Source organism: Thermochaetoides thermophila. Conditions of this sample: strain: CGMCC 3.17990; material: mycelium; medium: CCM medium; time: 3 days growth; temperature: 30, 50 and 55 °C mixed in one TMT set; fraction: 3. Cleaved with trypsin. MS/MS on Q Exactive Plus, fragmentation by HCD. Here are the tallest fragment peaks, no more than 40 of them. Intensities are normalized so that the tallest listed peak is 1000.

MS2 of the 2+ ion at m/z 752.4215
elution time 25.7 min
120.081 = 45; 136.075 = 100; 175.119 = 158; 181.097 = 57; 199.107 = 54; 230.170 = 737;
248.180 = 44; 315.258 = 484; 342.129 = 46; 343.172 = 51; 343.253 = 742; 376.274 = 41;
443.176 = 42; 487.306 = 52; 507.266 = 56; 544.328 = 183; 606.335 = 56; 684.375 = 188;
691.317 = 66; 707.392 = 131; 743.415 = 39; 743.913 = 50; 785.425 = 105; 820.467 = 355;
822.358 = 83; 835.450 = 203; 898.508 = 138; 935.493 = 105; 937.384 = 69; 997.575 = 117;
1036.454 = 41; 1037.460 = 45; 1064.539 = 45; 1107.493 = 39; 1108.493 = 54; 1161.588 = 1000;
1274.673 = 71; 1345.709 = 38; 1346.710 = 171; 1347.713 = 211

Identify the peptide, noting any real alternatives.
1. (tmt)-LPEDTIVFNAR (99%)

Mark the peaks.
m/z 120.081: immonium F
m/z 175.119: y1
m/z 230.170: intact tag
m/z 315.258: a1
m/z 342.129: int. PED
m/z 343.172: y3-NH3
m/z 343.253: b1
m/z 443.176: int. PEDT
m/z 507.266: y4
m/z 606.335: y5
m/z 684.375: b4
m/z 743.415: precursor-H2O++
m/z 743.913: precursor-NH3++
m/z 785.425: b5
m/z 820.467: y7
m/z 898.508: b6
m/z 935.493: y8
m/z 997.575: b7
m/z 1064.539: y9
m/z 1161.588: y10